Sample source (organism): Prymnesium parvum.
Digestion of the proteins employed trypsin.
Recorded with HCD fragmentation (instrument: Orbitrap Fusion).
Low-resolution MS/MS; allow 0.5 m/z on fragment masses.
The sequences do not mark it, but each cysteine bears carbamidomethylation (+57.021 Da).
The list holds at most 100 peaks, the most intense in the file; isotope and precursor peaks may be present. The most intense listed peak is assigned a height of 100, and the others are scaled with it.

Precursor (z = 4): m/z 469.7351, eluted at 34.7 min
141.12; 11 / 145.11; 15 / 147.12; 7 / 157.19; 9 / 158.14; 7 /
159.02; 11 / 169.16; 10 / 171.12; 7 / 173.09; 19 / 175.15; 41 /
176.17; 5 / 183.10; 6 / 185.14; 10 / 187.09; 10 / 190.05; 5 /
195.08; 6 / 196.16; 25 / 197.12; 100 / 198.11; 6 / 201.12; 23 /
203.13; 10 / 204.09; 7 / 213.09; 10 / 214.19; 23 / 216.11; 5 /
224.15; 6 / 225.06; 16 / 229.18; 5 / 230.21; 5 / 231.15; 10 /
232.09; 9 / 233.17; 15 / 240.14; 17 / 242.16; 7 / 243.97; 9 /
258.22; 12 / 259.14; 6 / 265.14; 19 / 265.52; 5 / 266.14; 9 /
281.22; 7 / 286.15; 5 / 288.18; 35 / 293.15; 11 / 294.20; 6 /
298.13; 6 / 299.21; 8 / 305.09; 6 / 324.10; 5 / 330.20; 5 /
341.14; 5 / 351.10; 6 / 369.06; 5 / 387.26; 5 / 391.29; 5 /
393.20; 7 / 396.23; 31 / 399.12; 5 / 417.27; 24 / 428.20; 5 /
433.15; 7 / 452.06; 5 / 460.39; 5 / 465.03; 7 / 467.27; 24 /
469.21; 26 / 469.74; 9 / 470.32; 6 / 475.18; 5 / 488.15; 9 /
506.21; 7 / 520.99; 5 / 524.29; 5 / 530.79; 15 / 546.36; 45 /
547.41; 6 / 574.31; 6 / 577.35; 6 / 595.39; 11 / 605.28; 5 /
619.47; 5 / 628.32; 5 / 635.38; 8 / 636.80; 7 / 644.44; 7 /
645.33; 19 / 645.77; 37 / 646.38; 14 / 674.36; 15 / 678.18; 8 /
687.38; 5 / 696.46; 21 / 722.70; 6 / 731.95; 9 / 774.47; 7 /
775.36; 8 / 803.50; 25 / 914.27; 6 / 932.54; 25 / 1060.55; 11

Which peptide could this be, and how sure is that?
QIGDATTEKEEKEELR (confident)

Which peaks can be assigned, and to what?
y4 (546.36) | y1 (175.15) | y10^2 (645.77) | y2 (288.18) | b4-18 (396.23) | y7 (932.54) | y6 (803.50) | y3 (417.27) | b5-18 (467.27) | a2 (214.19) | y11^2 (696.46) | b2-17 (225.06) | y5 (674.36) | y8^2 (530.79) | y9^2 (595.39) | y8 (1060.55) | y12^2 (731.95) | y1-18 (157.19) | b3 (299.21) | b3-18 (281.22) | b2 (242.16) | b2-18 (224.15) | y4 M+1 (547.41) | b7 (687.38)

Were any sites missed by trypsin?
Yes, 2; the enzyme did not cut after K9 and K12.

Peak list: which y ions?
y1, y2, y3, y4, y5, y6, y7, y8, y9, y10, y11 and y12.

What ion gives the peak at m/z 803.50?
The ion y6 accounts for m/z 803.50: the last 6 residues (EKEELR), charge 1+.

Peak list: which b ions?
b2, b3 and b7.